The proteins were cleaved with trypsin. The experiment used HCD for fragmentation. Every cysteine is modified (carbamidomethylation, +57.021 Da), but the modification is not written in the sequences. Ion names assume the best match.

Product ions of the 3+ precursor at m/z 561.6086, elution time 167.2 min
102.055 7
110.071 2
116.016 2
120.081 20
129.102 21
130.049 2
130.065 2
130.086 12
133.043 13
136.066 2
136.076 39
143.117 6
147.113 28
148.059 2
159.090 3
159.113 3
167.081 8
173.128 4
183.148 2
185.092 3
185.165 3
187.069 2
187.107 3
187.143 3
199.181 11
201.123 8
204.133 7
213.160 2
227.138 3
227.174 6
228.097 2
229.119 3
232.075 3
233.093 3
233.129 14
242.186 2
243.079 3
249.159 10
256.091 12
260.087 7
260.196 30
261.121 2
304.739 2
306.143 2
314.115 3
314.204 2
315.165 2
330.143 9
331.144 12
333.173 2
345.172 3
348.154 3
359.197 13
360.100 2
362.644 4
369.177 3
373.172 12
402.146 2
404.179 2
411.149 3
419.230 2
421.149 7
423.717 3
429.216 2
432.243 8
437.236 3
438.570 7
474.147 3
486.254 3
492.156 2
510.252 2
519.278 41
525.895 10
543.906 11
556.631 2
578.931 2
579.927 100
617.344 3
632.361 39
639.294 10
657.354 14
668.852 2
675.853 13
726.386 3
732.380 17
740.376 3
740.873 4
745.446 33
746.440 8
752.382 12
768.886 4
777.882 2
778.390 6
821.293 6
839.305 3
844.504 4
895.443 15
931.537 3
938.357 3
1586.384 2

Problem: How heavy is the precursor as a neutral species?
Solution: Neutral mass = 3 × (m/z − 1.00728) = 1681.804 Da.

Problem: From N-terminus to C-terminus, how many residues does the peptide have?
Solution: 15 residues in total.

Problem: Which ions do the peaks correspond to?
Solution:
y1+	147.113
y2+	260.196
y4+	432.243
y5+	519.278
y6+	632.361
y7+	745.446
y8+	844.504
y9+	931.537
b4+	492.156
b7+	839.305
b8+	938.357
y1-H2O+	129.102
y1-NH3+	130.086
y2-H2O+	242.186
y14-NH3++	768.886
b2-H2O+	243.079
b3-H2O+	314.115
b4-H2O+	474.147
b7-H2O+	821.293
a1+	102.055
a2+	233.093
internal-SGD	260.087
internal-LIS	314.204
internal-PYS-H2O	330.143
internal-PYS	348.154
internal-ISGD	373.172
internal-CPY	421.149
Imm-C(cam)	133.043
Imm-Y	136.076

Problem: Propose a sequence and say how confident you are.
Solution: EMACPYSVLISGDIK, 0.99

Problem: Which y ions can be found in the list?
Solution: y1, y2, y4, y5, y6, y7, y8 and y9.

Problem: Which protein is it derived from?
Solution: Protein FAM98B (FAM98B, Q52LJ0), residues 90 to 104.

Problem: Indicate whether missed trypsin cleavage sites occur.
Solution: No site was missed.